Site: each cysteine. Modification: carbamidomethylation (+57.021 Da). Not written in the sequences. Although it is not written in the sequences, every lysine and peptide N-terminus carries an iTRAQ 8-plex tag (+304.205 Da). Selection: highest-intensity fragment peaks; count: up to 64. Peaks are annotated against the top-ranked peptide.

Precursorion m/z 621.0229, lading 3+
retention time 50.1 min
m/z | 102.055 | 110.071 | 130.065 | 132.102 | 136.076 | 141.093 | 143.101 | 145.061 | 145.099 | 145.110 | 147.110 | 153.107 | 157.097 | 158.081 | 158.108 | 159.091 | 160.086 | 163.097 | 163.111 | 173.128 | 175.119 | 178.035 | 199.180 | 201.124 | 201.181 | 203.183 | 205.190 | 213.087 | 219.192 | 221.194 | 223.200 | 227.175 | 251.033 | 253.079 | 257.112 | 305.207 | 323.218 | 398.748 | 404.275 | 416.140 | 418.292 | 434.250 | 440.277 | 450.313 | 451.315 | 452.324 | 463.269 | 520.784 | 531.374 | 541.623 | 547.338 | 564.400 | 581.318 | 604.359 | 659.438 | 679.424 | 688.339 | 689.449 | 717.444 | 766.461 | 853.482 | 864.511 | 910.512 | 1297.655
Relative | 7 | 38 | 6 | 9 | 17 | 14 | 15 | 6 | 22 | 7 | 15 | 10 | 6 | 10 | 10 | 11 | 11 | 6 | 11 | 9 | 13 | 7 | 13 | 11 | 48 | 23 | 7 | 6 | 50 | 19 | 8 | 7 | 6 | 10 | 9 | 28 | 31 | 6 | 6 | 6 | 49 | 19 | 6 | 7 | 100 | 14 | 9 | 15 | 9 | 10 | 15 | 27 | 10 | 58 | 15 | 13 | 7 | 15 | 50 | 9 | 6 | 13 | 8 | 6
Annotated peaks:
451.315  y(1)
564.400  y(2)
679.424  y(3)
766.461  y(4)
853.482  y(5)
910.512  y(6)
418.292  b(1)
547.338  b(2)
604.359  b(3)
717.444  b(4)
864.511  b(5)
1297.655  b(10)
689.449  a(4)
102.055  imm. E
Peptide candidates:
* LEGIFSGSSDIK, secure
PTMs: only the fixed ones; Formula: C69[13C]14H137N19[15N]2O26; Bonds covered: 11 of 11; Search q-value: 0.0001; From protein: Dynein heavy chain, cytoplasmic (C7M84_025389, A0A3R7PSP3); Organism: Penaeus vannamei

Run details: Sample: Penaeus vannamei. Recorded for this sample: material: hepatopancreas; treatment: white spot syndrome virus infection; time: 12 h post infection. Digestion protease: trypsin. Acquisition instrument: Q Exactive HF.